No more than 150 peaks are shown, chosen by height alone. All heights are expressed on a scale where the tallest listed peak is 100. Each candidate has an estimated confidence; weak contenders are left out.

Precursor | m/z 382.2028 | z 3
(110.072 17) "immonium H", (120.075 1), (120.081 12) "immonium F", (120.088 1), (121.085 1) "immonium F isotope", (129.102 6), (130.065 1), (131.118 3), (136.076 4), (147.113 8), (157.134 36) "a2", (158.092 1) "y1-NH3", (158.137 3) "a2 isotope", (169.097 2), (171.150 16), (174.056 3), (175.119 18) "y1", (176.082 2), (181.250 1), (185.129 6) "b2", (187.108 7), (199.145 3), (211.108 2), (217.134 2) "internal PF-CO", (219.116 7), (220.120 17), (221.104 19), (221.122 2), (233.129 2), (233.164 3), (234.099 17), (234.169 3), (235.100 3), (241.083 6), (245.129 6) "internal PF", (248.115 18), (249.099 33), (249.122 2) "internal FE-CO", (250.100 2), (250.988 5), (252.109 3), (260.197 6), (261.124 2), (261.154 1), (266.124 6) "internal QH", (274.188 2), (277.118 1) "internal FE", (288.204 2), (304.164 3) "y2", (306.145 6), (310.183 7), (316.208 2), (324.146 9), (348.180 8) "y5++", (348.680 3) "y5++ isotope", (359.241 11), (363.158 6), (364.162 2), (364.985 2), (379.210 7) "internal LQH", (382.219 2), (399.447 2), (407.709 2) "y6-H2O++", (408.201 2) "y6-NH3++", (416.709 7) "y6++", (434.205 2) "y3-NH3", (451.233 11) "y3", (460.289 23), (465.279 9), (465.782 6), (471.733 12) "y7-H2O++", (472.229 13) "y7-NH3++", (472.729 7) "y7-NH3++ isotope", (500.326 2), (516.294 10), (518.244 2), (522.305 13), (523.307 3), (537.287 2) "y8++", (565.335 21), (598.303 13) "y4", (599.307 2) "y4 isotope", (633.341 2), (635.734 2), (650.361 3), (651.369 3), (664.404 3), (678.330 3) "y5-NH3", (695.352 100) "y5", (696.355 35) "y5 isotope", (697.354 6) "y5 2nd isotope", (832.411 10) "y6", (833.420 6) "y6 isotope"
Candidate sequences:
  ALQHPFFER | 0.99
Formula: C54H77N15O13
Explained intensity: 50%
Backbone bonds with an ion: 8 of 8
Protein: Phosphorylase b kinase gamma catalytic chain, liver/testis isoform (PHKG2, P15735)
Protein positions: 285-293
Protein's organism: Homo sapiens
Stretches of unproven order: none

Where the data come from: Sample organism: Homo sapiens. The method of fragmentation was HCD.